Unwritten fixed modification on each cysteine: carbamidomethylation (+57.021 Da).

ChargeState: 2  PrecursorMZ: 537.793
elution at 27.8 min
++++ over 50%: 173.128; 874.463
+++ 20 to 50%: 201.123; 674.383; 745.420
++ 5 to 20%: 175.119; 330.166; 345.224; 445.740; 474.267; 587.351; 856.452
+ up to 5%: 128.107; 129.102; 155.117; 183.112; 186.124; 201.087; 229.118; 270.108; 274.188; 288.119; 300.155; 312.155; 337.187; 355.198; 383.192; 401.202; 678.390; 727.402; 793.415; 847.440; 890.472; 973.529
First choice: TVEASLEAVR (prob. 0.99)
Elemental formula: C45H79N13O17; Calculated monoisotopic mass: 1073.5717 Da
Peak identities: 175.119 y1; 274.188 y2; 345.224 y3; 474.267 y4; 587.351 y5; 674.383 y6; 745.420 y7; 874.463 y8; 973.529 y9; 201.123 b2; 330.166 b3; 401.202 b4; 856.452 y8-H2O; 183.112 b2-H2O; 312.155 b3-H2O; 383.192 b4-H2O; 173.128 a2; 201.087 int(EA); 229.118 int(VE); 270.108 int(EAS-H2O); 288.119 int(EAS); 300.155 int(VEA)

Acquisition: Peptide fragmentation: HCD. The sample consists of synthetic peptides.